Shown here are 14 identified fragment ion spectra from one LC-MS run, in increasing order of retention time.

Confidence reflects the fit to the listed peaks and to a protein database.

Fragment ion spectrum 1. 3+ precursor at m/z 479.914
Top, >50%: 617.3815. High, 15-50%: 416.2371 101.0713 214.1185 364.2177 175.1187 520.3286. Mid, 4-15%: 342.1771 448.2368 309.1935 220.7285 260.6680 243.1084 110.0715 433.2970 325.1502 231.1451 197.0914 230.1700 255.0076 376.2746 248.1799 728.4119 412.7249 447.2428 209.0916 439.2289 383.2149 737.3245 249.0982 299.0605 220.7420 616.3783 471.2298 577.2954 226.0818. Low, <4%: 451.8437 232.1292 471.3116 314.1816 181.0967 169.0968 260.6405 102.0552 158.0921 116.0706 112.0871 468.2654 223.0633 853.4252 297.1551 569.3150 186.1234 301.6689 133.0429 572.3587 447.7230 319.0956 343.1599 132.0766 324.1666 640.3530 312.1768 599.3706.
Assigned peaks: y1 (175.1187), y2 (312.1768), y3 (383.2149), y4^2+ (260.6405), y5 (577.2954), y6 (737.3245), b3 (471.3116), b4 (572.3587), y1-17 (158.0921), immonium E (102.0552), immonium H (110.0715), immonium R-17 (112.0871), immonium C(cam) (133.0429), whole tag (230.1700)
Rank 1: [+229.1629]-AIGTEC[+57.0215]GHAHR (confidence 90%)
Observed mass: 1436.720 Da
Stretches of unproven order: A1-G3

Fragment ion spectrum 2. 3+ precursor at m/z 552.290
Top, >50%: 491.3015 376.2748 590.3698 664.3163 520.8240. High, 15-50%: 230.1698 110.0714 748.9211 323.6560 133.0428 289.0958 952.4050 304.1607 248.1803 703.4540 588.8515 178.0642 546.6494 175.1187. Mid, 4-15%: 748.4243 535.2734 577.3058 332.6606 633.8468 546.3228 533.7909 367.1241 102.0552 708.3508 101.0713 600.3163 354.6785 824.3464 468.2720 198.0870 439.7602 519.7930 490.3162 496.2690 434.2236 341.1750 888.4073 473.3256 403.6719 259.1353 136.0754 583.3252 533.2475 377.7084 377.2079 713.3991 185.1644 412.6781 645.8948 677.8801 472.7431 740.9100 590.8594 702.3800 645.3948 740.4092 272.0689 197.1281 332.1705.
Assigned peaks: y1 (376.2748), y2 (491.3015), y3 (590.3698), y4 (703.4540), b2 (434.2236), b3 (535.2734), b4 (664.3163), b5 (824.3464), b6 (952.4050), b4-64 (600.3163), b6-64 (888.4073), immonium Q (101.0713), immonium E (102.0552), immonium C(cam) (133.0428), whole tag (230.1698)
Rank 1: [+229.1629]-GM[+15.9949]TEC[+57.0215]QLVDK[+229.1629] (confidence 99%)
Observed mass: 1653.848 Da
Stretches of unproven order: G1-M2

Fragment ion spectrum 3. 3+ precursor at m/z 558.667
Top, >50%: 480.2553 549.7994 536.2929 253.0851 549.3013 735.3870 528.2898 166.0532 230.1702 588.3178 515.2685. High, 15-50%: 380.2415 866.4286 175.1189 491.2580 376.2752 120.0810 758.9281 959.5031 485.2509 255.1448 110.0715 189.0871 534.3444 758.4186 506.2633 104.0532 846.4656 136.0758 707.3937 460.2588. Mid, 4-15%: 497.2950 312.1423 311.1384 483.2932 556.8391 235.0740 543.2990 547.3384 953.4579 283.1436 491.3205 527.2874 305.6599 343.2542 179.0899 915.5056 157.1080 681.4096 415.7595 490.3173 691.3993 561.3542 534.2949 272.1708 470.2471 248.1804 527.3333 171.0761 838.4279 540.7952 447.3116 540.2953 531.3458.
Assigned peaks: y1 (376.2752), y2 (447.3116), y3 (534.3444), y4 (681.4096), y6 (915.5056), b3^2+ (380.2415), b4^2+ (415.7595), b5^2+ (497.2950), immonium F (120.0810), immonium Y (136.0758), whole tag (230.1702)
Rank 1: [+229.1629]-K[+229.1629]GDAYFSAK[+229.1629] (confidence 90%)
Observed mass: 1672.979 Da
Stretches of unproven order: K1-D3

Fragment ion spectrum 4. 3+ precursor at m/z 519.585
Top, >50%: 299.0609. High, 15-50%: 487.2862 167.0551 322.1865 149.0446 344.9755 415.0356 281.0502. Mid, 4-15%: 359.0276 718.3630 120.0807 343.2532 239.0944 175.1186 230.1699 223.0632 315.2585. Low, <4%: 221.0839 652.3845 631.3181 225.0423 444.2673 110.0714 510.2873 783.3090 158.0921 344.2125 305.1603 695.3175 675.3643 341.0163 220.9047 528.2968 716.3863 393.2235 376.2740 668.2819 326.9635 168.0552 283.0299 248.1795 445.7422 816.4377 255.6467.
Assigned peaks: y1 (175.1186), y2 (322.1865), y3 (393.2235), y5 (668.2819), y6 (783.3090), b1 (344.2125), b3 (528.2968), b4 (675.3643), y1-17 (158.0921), y2-17 (305.1603), b3-18 (510.2873), immonium F (120.0807), whole tag (230.1699)
Rank 1: [+229.1629]-NPSFVDC[+57.0215]DAFR (confidence 90%)
Observed mass: 1555.733 Da
Stretches of unproven order: P2-S3, C7-D8

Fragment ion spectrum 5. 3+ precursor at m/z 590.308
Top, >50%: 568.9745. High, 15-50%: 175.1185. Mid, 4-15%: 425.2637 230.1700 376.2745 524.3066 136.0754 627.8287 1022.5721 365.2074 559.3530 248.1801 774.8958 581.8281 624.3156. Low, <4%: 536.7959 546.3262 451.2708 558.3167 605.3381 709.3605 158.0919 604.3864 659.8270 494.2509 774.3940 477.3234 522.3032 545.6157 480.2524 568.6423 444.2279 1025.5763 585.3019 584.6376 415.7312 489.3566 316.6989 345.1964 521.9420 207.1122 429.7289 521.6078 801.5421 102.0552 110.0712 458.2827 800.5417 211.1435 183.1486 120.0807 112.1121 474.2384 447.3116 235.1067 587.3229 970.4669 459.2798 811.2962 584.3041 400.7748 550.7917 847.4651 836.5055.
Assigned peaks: y1 (175.1185), y3 (451.2708), y4 (522.3032), b2 (458.2827), b4^2+ (365.2074), b5^2+ (429.7289), b6^2+ (494.2509), b7^2+ (550.7917), b8^2+ (624.3156), b9^2+ (659.8270), y1-17 (158.0919), y5-64 (605.3381), y7-64 (847.4651), b6-17 (970.4669), parent-64^3+ (568.9745), parent-18^3+ (584.3041), parent-17^3+ (584.6376), immonium E (102.0552), immonium Y (136.0754), whole tag (230.1700)
Rank 1: [+229.1629]-LDRDEELM[+15.9949]AYLR (confidence 99%)
Observed mass: 1767.902 Da
Stretches of unproven order: L1-D2, R3-D4, Y10-L11

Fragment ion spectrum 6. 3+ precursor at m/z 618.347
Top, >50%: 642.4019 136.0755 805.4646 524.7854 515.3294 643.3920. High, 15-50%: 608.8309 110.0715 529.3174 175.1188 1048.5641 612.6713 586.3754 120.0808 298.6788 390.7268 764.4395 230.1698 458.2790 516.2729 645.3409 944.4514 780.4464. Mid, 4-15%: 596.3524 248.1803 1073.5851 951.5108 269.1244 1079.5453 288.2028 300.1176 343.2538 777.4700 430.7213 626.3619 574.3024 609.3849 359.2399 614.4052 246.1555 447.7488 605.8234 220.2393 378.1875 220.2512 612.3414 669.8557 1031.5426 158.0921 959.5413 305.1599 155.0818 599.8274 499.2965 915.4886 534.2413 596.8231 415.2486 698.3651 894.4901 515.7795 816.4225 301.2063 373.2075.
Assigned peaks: y1 (175.1188), y2 (246.1555), y3 (359.2399), y5 (515.3294), y6 (643.3920), y7 (780.4464), y7^2+ (390.7268), y8 (894.4901), y8^2+ (447.7488), y9 (951.5108), y10 (1048.5641), y10^2+ (524.7854), b1 (343.2538), b2 (458.2790), b3 (529.3174), b4 (642.4019), b5 (805.4646), b7 (959.5413), b8 (1073.5851), b9^2+ (605.8234), b10^2+ (669.8557), b11^2+ (698.3651), y1-17 (158.0921), y6-17 (626.3619), y10-17 (1031.5426), y10-17^2+ (516.2729), b9-18^2+ (596.8231), a4 (614.4052), a5 (777.4700), parent-18^3+ (612.3414), parent-17^3+ (612.6713), PG internal (155.0818), PGN internal (269.1244), PGNHQ internal (534.2413), immonium H (110.0715), immonium Y (136.0755), whole tag (230.1698)
Rank 1: [+229.1629]-LDALYPGNHQGVIAR (confidence 99%)
Observed mass: 1852.019 Da
Stretches of unproven order: none
Apparently also in the isolation window: [+229.1629]-SEQAPSDFPAPPGLGR (3+, m/z 618.99): y5 (499.2965), b3 (574.3024), y6 (596.3524), b4 (645.3409), y8 (764.4395), b7 (944.4514)

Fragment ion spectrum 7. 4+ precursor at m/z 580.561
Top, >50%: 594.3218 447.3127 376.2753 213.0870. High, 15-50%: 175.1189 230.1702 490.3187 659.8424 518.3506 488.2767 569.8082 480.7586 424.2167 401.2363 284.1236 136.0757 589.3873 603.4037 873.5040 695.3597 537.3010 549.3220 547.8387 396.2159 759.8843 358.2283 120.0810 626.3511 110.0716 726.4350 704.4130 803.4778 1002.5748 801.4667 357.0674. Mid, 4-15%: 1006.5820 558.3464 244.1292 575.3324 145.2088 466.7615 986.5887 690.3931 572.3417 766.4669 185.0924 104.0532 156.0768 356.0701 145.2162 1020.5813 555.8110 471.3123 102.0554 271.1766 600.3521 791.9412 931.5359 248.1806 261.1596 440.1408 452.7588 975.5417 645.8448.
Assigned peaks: y1 (376.2753), y2 (447.3127), y3 (518.3506), y4 (589.3873), y5 (704.4130), y6 (801.4667), y6^2+ (401.2363), b5^2+ (424.2167), b6^2+ (480.7586), b7^2+ (537.3010), b8^2+ (594.3218), b9^2+ (659.8424), b10^2+ (695.3597), b11^2+ (759.8843), PD-28 internal (185.0924), PD internal (213.0870), PDA internal (284.1236), immonium E (102.0554), immonium M (104.0532), immonium H (110.0716), whole tag (230.1702)
Rank 1: [+229.1629]-DHIHDLLNMAEPDAAAK[+229.1629] (confidence 99%)
Observed mass: 2318.215 Da
Stretches of unproven order: D1-D5
Apparently also in the isolation window: [+229.1629]-QLSPAFLR (2+, m/z 580.85): y1 (175.1189), b2 (471.3123), b3 (558.3464), y6 (690.3931), b5 (726.4350), y7 (803.4778), b6 (873.5040), b7 (986.5887)

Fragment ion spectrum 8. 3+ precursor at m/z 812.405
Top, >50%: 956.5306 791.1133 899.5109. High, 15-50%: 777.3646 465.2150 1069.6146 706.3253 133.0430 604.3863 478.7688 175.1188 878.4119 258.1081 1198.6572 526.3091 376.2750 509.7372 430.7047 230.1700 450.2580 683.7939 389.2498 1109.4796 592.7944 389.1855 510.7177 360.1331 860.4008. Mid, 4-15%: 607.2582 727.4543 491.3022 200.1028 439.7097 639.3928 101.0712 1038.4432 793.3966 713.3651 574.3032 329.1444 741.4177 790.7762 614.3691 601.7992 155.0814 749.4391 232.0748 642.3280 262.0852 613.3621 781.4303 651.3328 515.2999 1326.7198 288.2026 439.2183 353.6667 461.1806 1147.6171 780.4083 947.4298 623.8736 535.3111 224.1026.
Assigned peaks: y1 (175.1188), y2 (288.2026), y3 (389.2498), y4 (526.3091), y5 (639.3928), y7 (899.5109), y7^2+ (450.2580), y8 (956.5306), y8^2+ (478.7688), y9 (1069.6146), y9^2+ (535.3111), y10 (1198.6572), y11 (1326.7198), b3 (607.2582), b4 (706.3253), b5 (777.3646), b6 (878.4119), b7 (1038.4432), b8 (1109.4796), b4-64 (642.3280), b5-64 (713.3651), b6-18 (860.4008), GP internal (155.0814), AQ internal (200.1028), C[+57.0215]A internal (232.0748), QE internal (258.1081), TC[+57.0215] internal (262.0852), AQE internal (329.1444), C[+57.0215]AQ internal (360.1331), TC[+57.0215]AQ internal (461.1806), immonium Q (101.0712), immonium C(cam) (133.0430), whole tag (230.1700)
Rank 1: [+229.1629]-M[+15.9949]DDVATC[+57.0215]AQEIGPYLHTLR (confidence 99%)
Observed mass: 2434.193 Da
Stretches of unproven order: M1-D3, P13-Y14

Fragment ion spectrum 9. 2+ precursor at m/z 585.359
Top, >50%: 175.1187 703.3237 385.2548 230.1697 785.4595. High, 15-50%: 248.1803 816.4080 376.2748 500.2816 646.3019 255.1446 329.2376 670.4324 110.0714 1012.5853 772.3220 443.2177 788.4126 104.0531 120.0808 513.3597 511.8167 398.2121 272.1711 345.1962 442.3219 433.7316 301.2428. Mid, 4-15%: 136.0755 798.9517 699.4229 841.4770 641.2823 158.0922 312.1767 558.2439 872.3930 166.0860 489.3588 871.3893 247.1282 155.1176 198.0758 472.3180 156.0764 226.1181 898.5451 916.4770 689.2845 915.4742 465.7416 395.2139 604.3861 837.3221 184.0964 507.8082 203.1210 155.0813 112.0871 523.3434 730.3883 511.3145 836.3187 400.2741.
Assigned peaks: y1 (175.1187), y2 (272.1711), y3 (385.2548), y4 (500.2816), y7 (841.4770), b1 (329.2376), b2 (442.3219), b4 (670.4324), b5 (785.4595), b6 (898.5451), y1-17 (158.0922), y2-17 (255.1446), a1 (301.2428), immonium R-17 (112.0871), whole tag (230.1697)
Rank 1: [+229.1629]-VIIDDLPR (confidence 99%)
Observed mass: 1168.703 Da
Stretches of unproven order: I3-D4
Apparently also in the isolation window: [+229.1629]-DWDGIVMM[+15.9949]DMHR (3+, m/z 584.27): y2 (312.1767), y3 (443.2177), y4 (558.2439), b3 (646.3019), b4 (703.3237), b5 (816.4080), y6 (836.3187), b6 (915.4742)

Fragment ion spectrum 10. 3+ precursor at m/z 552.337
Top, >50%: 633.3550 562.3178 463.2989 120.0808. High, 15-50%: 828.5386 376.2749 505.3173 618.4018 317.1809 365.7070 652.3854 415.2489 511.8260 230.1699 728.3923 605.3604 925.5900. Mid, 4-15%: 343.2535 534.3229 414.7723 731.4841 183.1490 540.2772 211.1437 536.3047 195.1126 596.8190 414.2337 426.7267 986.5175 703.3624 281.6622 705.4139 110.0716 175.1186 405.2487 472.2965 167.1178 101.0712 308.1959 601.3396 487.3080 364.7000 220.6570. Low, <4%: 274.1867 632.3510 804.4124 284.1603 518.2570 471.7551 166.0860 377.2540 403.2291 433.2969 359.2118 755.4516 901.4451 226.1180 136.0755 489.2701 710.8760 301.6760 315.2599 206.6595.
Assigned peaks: y1 (376.2749), y2 (505.3173), y3 (618.4018), y4 (731.4841), y5 (828.5386), y5^2+ (414.7723), y6 (925.5900), y6^2+ (463.2989), y7^2+ (511.8260), b2 (415.2489), b3 (562.3178), b4 (633.3550), y2-18 (487.3080), a3 (534.3229), a4 (605.3604), PP-28 internal (167.1178), PL-28 internal (183.1490), PP internal (195.1126), PL internal (211.1437), PPL internal (308.1959), PPPL internal (405.2487), immonium Q (101.0712), immonium F (120.0808), whole tag (230.1699)
Rank 1: [+229.1629]-GQFAPPPLLEK[+229.1629] (confidence 99%)
Observed mass: 1653.989 Da
Stretches of unproven order: G1-Q2

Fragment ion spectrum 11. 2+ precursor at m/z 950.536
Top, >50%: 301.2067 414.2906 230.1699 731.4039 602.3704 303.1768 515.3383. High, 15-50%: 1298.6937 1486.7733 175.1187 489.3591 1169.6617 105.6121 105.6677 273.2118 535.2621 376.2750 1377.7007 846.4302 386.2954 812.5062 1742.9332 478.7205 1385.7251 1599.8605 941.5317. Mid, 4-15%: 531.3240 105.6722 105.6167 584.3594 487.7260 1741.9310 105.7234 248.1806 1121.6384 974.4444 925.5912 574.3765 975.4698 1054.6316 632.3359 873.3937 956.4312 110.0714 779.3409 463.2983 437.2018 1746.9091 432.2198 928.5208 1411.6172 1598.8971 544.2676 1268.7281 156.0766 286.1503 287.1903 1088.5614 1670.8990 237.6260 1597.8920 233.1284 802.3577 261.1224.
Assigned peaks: y1 (175.1187), y3 (303.1768), y4 (432.2198), y6 (632.3359), y7 (731.4039), y8 (846.4302), y9 (975.4698), y10 (1088.5614), y12 (1298.6937), y13 (1385.7251), y14 (1486.7733), y15 (1599.8605), b1 (301.2067), b2 (414.2906), b3 (515.3383), b4 (602.3704), b6 (812.5062), b7 (925.5912), b8 (1054.6316), b9 (1169.6617), b10 (1268.7281), b13 (1597.8920), y3-17 (286.1503), b4-18 (584.3594), a1 (273.2118), a2 (386.2954), a4 (574.3765), parent-18^2+ (941.5317), whole tag (230.1699), b13 iso1 (1598.8971)
Rank 1: [+229.1629]-AITSPLLEDVSIEGAR (confidence 99%)
Observed mass: 1899.057 Da
Stretches of unproven order: P5-L6, S11-I12, G14-A15

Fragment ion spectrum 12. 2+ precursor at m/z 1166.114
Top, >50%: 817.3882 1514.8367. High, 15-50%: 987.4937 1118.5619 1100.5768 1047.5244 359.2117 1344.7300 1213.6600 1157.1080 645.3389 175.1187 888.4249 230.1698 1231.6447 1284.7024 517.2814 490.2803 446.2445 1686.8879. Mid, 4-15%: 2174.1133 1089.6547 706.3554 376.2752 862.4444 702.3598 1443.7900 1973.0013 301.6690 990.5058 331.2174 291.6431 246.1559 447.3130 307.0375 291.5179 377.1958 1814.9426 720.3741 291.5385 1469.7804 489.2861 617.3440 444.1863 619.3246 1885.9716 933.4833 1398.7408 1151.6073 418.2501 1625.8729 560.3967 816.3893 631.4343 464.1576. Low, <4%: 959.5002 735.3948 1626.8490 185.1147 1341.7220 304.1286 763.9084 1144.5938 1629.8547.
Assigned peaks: y1 (175.1187), y2 (246.1559), y3 (377.1958), y4 (490.2803), y5 (619.3246), y6 (706.3554), y8 (862.4444), y9 (933.4833), y10 (990.5058), y11 (1047.5244), y12 (1118.5619), y13 (1231.6447), y14 (1344.7300), y15 (1443.7900), y16 (1514.8367), y17 (1629.8547), y18 (1686.8879), y19 (1814.9426), y20 (1885.9716), y21 (1973.0013), b1 (359.2117), b2 (446.2445), b3 (517.2814), b4 (645.3389), b5 (702.3598), b6 (817.3882), b7 (888.4249), b8 (987.4937), b9 (1100.5768), b10 (1213.6600), b11 (1284.7024), b12 (1341.7220), b13 (1398.7408), b14 (1469.7804), b16 (1625.8729), a1 (331.2174), a2 (418.2501), a3 (489.2861), a4 (617.3440), a8 (959.5002), parent-18^2+ (1157.1080), whole tag (230.1698)
Rank 1: [+229.1629]-ESAQGDAVLLAGGAGVSELMAR (confidence 99%)
Observed mass: 2330.213 Da
Stretches of unproven order: G15-V16

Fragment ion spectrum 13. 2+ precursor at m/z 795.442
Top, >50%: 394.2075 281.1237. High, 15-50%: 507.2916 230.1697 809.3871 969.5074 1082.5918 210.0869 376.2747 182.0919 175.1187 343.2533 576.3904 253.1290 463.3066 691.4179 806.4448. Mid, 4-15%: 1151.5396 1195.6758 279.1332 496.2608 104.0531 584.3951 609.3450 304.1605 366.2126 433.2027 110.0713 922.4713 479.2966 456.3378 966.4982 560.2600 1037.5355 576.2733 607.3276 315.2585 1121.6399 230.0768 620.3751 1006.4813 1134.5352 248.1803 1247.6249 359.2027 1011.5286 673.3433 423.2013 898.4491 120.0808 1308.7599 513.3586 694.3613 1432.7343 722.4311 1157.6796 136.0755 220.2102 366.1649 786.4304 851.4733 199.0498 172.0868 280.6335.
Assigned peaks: y1 (175.1187), y2 (304.1605), y3 (433.2027), y8 (1006.4813), y10 (1134.5352), y11 (1247.6249), b1 (343.2533), b2 (456.3378), b3 (513.3586), b4 (584.3951), b9 (1157.6796), a1 (315.2585), parent-18^2+ (786.4304), immonium F (120.0808), whole tag (230.1697)
Rank 1: [+229.1629]-LLGAPTFLDEER (confidence 90%)
Observed mass: 1588.869 Da
Stretches of unproven order: P5-D9
Apparently also in the isolation window: [+229.1629]-FTESDLNDMADEIIHTM[+15.9949]R (3+, m/z 795.04): y3 (423.2013), y4 (560.2600), b3 (607.3276), y5 (673.3433), b4 (694.3613), b5 (809.3871), b6 (922.4713), b8 (1151.5396)

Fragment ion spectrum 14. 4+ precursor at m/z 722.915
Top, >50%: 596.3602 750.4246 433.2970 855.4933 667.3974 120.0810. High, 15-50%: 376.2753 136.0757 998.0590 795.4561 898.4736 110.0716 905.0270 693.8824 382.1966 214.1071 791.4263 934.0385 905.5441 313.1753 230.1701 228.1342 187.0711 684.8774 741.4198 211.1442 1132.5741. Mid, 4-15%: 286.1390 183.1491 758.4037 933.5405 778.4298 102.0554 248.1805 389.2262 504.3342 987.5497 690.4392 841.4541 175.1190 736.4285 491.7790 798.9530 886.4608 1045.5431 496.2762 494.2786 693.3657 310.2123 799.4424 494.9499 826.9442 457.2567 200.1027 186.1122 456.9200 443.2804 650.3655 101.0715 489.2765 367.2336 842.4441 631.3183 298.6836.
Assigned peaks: y1 (376.2753), y2 (433.2970), y3 (596.3602), y3^2+ (298.6836), y4 (667.3974), y5 (795.4561), b7^2+ (491.7790), b10^2+ (650.3655), b11^2+ (693.8824), b12^2+ (750.4246), b13^2+ (798.9530), b14^2+ (855.4933), b15^2+ (905.0270), b16^2+ (933.5405), b17^2+ (998.0590), y5-17 (778.4298), b11-18^2+ (684.8774), b12-18^2+ (741.4198), LP-28 internal (183.1491), GE internal (187.0711), QA internal (200.1027), LP internal (211.1442), VQ internal (228.1342), VGE internal (286.1390), PLV internal (310.2123), PLVG internal (367.2336), PLVGE internal (496.2762), immonium Q (101.0715), immonium E (102.0554), immonium F (120.0810), immonium Y (136.0757), whole tag (230.1701), b16^2+ iso1 (934.0385)
Rank 1: [+229.1629]-DVAVRPDGFISLPLVGEVQAYGK[+229.1629] (confidence 99%)
Observed mass: 2887.631 Da
Stretches of unproven order: D1-D7, G8-I10

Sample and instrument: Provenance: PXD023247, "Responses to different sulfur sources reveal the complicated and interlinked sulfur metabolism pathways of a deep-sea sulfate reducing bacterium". Source organism: Oceanidesulfovibrio marinus. Experimental condition: run type: fraction series; strain: CS1; material: cells. Proteolysis was carried out with trypsin. The fragmentation method was HCD, and the measurements were made on Q Exactive Plus.